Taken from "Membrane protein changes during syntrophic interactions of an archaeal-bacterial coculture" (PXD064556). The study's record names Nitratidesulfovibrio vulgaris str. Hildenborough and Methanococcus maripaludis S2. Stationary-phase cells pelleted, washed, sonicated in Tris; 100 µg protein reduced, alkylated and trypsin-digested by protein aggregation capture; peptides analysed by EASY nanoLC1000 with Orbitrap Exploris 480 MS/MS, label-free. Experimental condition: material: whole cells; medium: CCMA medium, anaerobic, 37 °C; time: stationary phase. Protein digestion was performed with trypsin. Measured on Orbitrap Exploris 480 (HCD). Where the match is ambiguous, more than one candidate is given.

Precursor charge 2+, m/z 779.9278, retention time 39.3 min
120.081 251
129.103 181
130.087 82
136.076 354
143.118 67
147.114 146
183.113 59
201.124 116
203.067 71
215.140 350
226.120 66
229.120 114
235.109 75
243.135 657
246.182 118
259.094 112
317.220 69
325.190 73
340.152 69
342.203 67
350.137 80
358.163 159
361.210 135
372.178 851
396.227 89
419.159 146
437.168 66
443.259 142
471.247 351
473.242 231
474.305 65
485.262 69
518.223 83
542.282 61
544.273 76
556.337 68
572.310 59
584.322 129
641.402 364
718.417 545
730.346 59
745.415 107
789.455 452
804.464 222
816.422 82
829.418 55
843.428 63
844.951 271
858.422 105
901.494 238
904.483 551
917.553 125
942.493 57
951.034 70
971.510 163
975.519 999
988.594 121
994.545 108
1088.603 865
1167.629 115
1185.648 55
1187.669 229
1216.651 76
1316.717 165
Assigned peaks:
mz,ion
147.114,y1 +K
246.182,y2 +V
361.210,y3 +D
718.417,y6 +PFL
789.455,y7 +A
904.483,y8 +D
975.519,y9 +A
1088.603,y10 +L
1187.669,y11 +V
1316.717,y12 +E
243.135,b2 +LE
372.178,b3 +E
471.247,b4 +V
129.103,y1-H2O
130.087,y1-NH3
215.140,a2
201.124,EV-CO internal
229.120,EV internal
259.094,EE internal
340.152,EEV-H2O internal
342.203,EVL internal
358.163,EEV internal
473.242,PFLD internal
572.310,PFLDV internal
120.081,immonium F
What it could be:
1. LEEVLADAPFLDVK | very high
Calculated monoisotopic mass: 1557.8290 Da; Error: +7.7 ppm; Bonds covered: 10 of 13; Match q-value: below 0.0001; Protein: Phosphoribosylaminoimidazolecarboxamide formyltransferase, putative (DVU_3206, Q726E7); Species: Nitratidesulfovibrio vulgaris
Probably co-isolated: SDFSVIGTWKDDIKIDAEAVK (3+), giving b2 203.067, y3 317.220, b3 350.137, b4 437.168, y7 745.415, y11 1216.651